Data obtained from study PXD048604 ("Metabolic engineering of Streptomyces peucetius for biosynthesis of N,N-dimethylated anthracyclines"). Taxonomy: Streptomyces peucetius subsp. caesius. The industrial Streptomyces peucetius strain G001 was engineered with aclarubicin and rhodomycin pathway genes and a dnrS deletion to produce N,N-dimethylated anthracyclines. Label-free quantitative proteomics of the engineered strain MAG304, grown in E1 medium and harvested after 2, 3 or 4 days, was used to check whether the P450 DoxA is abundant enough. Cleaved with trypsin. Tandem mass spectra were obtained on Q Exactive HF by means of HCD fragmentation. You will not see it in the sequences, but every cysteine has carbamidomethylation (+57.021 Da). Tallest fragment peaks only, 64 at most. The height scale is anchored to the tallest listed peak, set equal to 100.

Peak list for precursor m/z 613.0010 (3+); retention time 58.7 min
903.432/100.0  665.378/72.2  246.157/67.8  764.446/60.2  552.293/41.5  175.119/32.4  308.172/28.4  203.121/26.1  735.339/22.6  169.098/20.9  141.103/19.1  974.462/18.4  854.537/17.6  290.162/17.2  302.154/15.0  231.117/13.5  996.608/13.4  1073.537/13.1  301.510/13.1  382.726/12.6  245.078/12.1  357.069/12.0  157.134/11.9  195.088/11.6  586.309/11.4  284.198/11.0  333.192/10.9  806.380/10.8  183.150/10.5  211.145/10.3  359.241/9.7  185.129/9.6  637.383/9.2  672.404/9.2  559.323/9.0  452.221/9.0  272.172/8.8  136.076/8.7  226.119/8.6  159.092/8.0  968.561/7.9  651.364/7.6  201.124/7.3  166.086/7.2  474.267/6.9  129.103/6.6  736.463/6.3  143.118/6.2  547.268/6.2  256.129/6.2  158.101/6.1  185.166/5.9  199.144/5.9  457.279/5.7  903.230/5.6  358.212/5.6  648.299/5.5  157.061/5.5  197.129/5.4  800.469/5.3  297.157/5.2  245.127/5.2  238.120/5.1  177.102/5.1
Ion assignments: 903.43 y8, 665.38 b6, 246.16 y2, 764.45 b7, 552.29 b5, 175.12 y1, 308.17 b3, 735.34 y6, 169.10 int. AP, 141.10 int. AP-CO, 974.46 y9, 290.16 b3-H2O, 1073.54 y10, 382.73 b7^2, 195.09 b2, 333.19 b6^2, 806.38 y7, 183.15 int. IP-CO, 211.15 int. IP, 637.38 a6, 452.22 y8^2, 159.09 imm(W), 547.27 y4, 256.13 int. PAS, 199.14 int. VV, 457.28 int. PFIV, 358.21 int. IPF, 245.13 int. PF, 238.12 int. PAS-H2O
Best match: HGIPFIVVAPASTWDAR (secure)
Mods: none | Chemical formula: C86H129N23O22 | Calculated monoisotopic mass: 1835.9683 Da | Mass error: +7.0 ppm | Backbone bonds with an ion: 12 of 16 | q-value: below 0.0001 | Observed mass: 1835.981 Da | Residues the ladder does not order: H1-G2, P4-F5, S12-T13, W14-D15